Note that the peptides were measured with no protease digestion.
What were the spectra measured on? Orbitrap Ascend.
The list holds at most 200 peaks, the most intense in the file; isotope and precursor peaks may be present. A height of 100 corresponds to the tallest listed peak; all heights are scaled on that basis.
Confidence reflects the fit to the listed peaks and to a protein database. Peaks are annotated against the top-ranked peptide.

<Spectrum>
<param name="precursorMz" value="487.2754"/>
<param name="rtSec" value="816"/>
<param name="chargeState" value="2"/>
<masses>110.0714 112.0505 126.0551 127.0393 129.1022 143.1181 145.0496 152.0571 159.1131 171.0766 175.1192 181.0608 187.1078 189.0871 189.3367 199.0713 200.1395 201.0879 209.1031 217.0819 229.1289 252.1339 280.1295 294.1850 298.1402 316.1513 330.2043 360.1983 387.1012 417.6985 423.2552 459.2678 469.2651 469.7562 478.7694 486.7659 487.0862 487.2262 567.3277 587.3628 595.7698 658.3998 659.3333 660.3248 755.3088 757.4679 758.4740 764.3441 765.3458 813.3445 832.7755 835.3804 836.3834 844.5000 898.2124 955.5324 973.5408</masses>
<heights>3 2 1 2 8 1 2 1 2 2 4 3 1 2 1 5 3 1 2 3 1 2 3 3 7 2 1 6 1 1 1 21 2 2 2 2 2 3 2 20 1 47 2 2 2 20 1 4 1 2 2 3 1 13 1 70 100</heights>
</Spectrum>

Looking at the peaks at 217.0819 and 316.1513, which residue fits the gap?
The residue mass of valine (V) is 99.0684, which matches the gap of 99.0694.

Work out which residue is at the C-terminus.
Residue: arginine (R).

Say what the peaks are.
973.54 is precursor | 658.40 is y(6) | 459.27 is y(4) | 757.47 is y(7) | 587.36 is y(5) | 844.50 is y(8) | 298.14 is b(3)-H2O | 360.20 is y(3) | 199.07 is b(2)-H2O | 175.12 is y(1) | 294.19 is y(5) 2+ | 217.08 is b(2) | 316.15 is b(3) | 189.09 is a(2) | 229.13 is y(2)-NH3 | 758.47 is y(7) 13C

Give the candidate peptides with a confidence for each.
ESVAKVNAR, firm

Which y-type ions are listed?
y1, y3, y4, y5, y6, y7 and y8.

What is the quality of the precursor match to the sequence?
The expected m/z is 487.2749, making the error +1.0 ppm.

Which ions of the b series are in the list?
b2 and b3.

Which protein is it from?
Sciellin (SCEL, O95171), residues 331 to 339.